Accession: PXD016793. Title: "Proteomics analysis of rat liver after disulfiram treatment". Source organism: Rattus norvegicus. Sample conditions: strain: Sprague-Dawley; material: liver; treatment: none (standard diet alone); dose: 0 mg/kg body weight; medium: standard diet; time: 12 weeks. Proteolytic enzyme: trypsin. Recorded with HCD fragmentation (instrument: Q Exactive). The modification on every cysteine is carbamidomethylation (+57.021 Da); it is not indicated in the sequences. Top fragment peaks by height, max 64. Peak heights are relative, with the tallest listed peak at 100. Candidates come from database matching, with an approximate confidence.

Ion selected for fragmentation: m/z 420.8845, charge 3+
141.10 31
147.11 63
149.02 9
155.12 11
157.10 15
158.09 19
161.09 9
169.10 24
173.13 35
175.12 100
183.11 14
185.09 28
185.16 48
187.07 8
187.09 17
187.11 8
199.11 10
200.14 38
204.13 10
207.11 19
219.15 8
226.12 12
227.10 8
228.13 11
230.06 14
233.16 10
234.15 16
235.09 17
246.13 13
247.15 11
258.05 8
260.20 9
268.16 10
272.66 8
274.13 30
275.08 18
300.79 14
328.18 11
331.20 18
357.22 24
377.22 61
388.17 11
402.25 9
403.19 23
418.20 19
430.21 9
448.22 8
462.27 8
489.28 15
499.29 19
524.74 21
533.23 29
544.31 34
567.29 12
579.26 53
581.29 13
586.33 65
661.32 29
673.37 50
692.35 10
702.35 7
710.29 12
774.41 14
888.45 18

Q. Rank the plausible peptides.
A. VICNLKDNER
Estimated confidence: confident, 99%

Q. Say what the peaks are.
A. y1-NH3 = 158.09, y1 = 175.12, a2 = 185.16, ICN internal = 388.17, y3 = 418.20, y8²⁺ = 524.74, y4 = 533.23, y9²⁺ = 581.29, y5 = 661.32, y6 = 774.41, y7 = 888.45

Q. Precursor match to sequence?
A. Error in ppm: +1.9 (calculated m/z 420.8837).

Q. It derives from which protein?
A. Thioredoxin reductase 1, cytoplasmic (Txnrd1, O89049), residues 425 to 434.